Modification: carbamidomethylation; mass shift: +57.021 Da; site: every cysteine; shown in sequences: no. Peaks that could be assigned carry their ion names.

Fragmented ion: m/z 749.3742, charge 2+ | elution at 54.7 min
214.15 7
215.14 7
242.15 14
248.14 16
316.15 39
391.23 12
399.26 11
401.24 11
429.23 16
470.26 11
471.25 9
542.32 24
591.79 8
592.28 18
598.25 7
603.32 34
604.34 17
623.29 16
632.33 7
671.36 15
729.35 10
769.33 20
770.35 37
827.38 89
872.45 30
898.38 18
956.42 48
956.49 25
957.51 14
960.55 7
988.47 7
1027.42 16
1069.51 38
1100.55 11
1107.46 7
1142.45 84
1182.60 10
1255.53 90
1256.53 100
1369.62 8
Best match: unknown
Precursor neutral mass: 1496.734 Da

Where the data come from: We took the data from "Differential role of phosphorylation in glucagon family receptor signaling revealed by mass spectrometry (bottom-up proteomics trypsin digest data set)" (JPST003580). The origin of the sample is Homo sapiens. Proteolysis was carried out with trypsin.